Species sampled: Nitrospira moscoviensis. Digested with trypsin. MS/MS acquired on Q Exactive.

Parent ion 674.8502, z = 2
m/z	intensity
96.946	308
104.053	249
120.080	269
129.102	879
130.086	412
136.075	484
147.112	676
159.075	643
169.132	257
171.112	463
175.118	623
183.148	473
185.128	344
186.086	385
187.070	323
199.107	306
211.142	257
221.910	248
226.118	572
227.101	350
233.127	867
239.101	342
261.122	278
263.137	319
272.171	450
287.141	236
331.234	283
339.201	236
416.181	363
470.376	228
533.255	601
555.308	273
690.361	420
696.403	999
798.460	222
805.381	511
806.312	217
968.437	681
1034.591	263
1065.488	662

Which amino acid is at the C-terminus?
K = lysine.

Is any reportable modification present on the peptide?
No, none.

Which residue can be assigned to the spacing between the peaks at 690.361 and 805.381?
A gap of 115.020 fits aspartate (D), residue mass 115.027.

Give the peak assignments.
147.112 (y1) | 331.234 (y3) | 690.361 (y6) | 805.381 (y7) | 533.255 (y9(2+)) | 171.112 (b2) | 129.102 (y1-H2O) | 130.086 (y1-NH3) | 136.075 (imm Y)

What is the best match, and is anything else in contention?
LGIPYDTEEALK
Conf.: almost certain